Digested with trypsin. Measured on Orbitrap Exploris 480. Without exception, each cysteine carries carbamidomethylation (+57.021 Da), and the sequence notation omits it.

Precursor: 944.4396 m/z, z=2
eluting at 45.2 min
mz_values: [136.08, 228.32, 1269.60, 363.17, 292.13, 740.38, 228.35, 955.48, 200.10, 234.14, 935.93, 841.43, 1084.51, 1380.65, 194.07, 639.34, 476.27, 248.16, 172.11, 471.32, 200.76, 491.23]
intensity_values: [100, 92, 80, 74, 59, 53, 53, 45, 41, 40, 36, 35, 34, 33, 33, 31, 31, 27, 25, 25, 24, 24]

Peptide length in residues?
It contains 16 residues.

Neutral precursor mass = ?
The m/z less the proton mass (1.00728), all multiplied by 2, is 1886.865 Da.

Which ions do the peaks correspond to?
136.08 [imm Y], 172.11 [a2], 200.10 [b2], 234.14 [y2], 292.13 [YQ internal], 363.17 [b3], 476.27 [y4], 491.23 [b4], 639.34 [y5], 740.38 [y6], 841.43 [y7], 935.93 [prec-NH3(2+)], 955.48 [y8], 1084.51 [y9], 1269.60 [y11], 1380.65 [y12-NH3]

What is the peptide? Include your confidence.
QAYQQGQENTTYELSK
Match probability: 0.99

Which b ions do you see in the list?
b2, b3 and b4.